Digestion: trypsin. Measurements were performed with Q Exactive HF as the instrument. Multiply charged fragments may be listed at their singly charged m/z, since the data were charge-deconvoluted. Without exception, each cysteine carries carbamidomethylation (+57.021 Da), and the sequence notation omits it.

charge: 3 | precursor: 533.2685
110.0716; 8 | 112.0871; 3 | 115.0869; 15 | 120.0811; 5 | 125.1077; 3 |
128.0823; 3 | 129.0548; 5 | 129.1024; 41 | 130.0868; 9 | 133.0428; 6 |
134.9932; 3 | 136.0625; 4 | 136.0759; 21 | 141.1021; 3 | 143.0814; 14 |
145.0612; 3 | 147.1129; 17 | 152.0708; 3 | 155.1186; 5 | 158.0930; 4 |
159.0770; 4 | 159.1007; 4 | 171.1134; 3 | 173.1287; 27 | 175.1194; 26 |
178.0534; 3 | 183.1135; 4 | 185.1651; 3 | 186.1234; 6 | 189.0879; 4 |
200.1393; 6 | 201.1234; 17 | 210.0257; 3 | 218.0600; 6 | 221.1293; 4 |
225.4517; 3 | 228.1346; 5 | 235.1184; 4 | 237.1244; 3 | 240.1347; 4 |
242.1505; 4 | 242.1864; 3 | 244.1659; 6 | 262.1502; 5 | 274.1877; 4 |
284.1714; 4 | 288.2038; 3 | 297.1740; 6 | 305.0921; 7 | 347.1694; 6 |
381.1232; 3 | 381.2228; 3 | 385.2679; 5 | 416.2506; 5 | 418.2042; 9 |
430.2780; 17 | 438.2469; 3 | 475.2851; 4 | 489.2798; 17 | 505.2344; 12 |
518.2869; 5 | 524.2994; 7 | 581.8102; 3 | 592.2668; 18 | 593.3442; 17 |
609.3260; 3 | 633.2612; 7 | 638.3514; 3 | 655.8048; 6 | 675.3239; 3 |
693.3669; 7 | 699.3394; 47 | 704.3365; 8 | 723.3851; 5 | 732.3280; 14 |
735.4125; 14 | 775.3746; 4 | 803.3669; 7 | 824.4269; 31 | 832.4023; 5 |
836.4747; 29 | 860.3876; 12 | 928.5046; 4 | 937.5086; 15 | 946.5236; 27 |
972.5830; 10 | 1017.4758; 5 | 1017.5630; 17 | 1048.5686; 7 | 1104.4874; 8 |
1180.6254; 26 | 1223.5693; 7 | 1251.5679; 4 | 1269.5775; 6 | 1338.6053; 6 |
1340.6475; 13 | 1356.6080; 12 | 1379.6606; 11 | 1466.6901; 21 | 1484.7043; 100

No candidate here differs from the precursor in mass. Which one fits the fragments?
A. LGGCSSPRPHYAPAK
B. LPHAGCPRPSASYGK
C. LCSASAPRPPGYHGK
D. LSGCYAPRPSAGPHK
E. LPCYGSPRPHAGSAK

LSGCYAPRPSAGPHK, labeled D.

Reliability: 99%
Peak identities: 147.1129 -> y1, 284.1714 -> y2, 381.2228 -> y3, 438.2469 -> y4, 693.3669 -> y7, 946.5236 -> y9, 1017.5630 -> y10, 1180.6254 -> y11, 1340.6475 -> y12, 699.3394 -> y13^2, 1484.7043 -> y14, 201.1234 -> b2, 129.1024 -> y1-H2O, 130.0868 -> y1-NH3, 928.5046 -> y9-H2O, 581.8102 -> y11-H2O^2, 1379.6606 -> y13-H2O, 1466.6901 -> y14-H2O, 183.1135 -> b2-H2O, 240.1347 -> b3-H2O, 173.1287 -> a2, 305.0921 -> int SGC, 381.1232 -> int GCY, 110.0716 -> Imm-H, 112.0871 -> Imm-R-NH3, 133.0428 -> Imm-C(cam), 136.0759 -> Imm-Y